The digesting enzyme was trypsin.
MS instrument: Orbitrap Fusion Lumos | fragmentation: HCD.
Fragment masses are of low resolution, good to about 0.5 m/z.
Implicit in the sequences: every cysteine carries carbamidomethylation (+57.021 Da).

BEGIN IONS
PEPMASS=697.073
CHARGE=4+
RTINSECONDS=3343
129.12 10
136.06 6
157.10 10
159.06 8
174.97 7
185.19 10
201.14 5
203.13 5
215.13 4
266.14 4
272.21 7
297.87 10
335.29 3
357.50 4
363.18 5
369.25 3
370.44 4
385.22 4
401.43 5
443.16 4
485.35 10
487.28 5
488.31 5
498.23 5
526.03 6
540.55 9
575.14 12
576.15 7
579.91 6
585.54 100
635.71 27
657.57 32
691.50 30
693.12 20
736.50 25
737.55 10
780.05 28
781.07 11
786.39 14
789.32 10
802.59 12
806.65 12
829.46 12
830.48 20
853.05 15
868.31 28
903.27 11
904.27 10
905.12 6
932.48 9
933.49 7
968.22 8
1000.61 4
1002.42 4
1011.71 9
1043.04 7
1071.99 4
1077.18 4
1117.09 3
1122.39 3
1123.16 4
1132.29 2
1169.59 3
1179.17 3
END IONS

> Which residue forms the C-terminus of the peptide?
Arginine, i.e. R.

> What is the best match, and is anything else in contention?
DSSLTEMSASSMSSAGSTVASAGPSARPR (0.99)

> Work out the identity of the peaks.
- 157.10: y1-H2O
- 185.19: b2-H2O
- 203.13: b2
- 272.21: y2
- 385.22: b4-H2O
- 485.35: y10^2 or y16-H2O^3
- 585.54: y12^2
- 657.57: y14^2
- 693.12: y15^2
- 736.50: y16^2
- 780.05: y17^2
- 932.48: y20^2
- 968.22: y21^2
- 1011.71: y22^2
- 1043.04: b23-H2O^2
- 1077.18: y23^2
- 1169.59: y12

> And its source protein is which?
Serine/threonine-protein kinase MARK1 (Mark1, Q8VHJ5), residues 522 to 550.